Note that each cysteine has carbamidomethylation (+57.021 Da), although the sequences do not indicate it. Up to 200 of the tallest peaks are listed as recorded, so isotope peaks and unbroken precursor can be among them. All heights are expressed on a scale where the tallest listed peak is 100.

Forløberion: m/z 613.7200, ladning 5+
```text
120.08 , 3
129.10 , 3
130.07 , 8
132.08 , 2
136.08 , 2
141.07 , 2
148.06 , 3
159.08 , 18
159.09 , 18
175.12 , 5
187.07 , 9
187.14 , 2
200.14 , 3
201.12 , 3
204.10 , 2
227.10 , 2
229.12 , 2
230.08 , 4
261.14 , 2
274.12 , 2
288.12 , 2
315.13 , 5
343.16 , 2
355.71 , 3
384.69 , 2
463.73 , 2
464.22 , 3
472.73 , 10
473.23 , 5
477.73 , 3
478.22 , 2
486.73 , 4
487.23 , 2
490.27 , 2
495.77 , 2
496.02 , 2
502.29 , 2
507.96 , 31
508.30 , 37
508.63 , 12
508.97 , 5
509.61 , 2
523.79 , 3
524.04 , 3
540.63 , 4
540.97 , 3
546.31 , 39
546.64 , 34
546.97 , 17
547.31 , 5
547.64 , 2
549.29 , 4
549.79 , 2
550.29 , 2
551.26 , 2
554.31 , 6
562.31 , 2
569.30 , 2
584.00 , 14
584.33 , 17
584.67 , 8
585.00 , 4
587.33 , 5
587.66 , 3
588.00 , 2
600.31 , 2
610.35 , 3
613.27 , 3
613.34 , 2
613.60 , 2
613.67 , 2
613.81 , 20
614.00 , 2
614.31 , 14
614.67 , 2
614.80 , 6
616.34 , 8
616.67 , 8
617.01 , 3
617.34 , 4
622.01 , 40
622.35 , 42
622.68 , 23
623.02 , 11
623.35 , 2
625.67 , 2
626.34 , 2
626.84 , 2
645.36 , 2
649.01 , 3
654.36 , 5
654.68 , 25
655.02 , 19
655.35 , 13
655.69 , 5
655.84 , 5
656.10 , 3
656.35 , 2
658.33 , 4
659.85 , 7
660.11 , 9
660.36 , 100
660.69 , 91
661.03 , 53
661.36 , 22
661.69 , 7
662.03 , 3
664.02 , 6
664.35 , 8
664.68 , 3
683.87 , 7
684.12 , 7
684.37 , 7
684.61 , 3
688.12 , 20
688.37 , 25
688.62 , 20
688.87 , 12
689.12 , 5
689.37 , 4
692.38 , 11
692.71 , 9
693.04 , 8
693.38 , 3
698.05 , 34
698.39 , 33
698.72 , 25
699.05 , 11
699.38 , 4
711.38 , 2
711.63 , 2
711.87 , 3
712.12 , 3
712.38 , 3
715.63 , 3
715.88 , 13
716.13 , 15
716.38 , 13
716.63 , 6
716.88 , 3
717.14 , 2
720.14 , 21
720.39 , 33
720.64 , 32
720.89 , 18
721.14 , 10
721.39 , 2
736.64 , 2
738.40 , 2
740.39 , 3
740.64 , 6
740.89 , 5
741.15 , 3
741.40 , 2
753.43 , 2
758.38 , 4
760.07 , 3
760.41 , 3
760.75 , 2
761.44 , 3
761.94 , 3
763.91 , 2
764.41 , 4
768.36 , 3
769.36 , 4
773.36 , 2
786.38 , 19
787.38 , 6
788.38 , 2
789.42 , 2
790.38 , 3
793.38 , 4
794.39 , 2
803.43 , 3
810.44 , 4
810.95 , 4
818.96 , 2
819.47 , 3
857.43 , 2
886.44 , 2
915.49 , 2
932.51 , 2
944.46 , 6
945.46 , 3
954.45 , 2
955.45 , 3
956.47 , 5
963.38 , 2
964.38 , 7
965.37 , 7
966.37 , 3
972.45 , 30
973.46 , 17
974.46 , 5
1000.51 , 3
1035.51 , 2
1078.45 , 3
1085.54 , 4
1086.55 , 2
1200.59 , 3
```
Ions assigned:
m/z 175.12: y1 +R
m/z 554.31: y5
m/z 355.71: y6²⁺ +R
m/z 761.44: y12²⁺
m/z 507.96: y12³⁺
m/z 818.96: y13²⁺ +D
m/z 546.31: y13³⁺
m/z 584.00: y14³⁺ +I
m/z 789.42: y19³⁺
m/z 187.07: b2 +DA
m/z 315.13: b3 +Q
m/z 786.38: b7
m/z 972.45: b8 +W
m/z 486.73: b8²⁺
m/z 1085.54: b9 +L
m/z 1035.51: b17²⁺
m/z 610.35: y10-NH3²⁺
m/z 810.44: y13-NH3²⁺
m/z 768.36: b7-H2O
m/z 954.45: b8-H2O
m/z 477.73: b8-H2O²⁺
m/z 478.22: b8-NH3²⁺
m/z 159.08: a2
m/z 758.38: a7
m/z 944.46: a8
m/z 159.09: imm W
m/z 487.23: b8²⁺ 13C
m/z 508.30: y12³⁺ 13C
m/z 508.63: y12³⁺ 13C2
m/z 508.97: y12³⁺ 13C3
m/z 546.64: y13³⁺ 13C
m/z 546.97: y13³⁺ 13C2
m/z 547.31: y13³⁺ 13C3
m/z 584.33: y14³⁺ 13C
m/z 584.67: y14³⁺ 13C2
m/z 585.00: y14³⁺ 13C3
m/z 761.94: y12²⁺ 13C
m/z 787.38: b7 13C
m/z 788.38: b7 13C2
m/z 810.95: y13-NH3²⁺ 13C
m/z 819.47: y13²⁺ 13C
m/z 945.46: a8 13C
m/z 973.46: b8 13C
m/z 974.46: b8 13C2
m/z 1086.55: b9 13C
Best candidate: DAQIRDSWLDN[+0.9840]IDWVKIRERPPGQR (confidence 0.95)
PTMs: deamidation on N11; Chemical formula: C134H210N42O41; Intensity explained: 26%; Cleavages seen: 13 of 24; Protein: CD2 antigen cytoplasmic tail-binding protein 2 (CD2BP2, O95400); Order not fixed by the main ion series: D1-A2, I4-D6, D10-N11, W14-I17, R18-E19, P21-Q24

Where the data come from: In terms of species, the sample is from Homo sapiens. Protease used: trypsin. Dissociation method: HCD.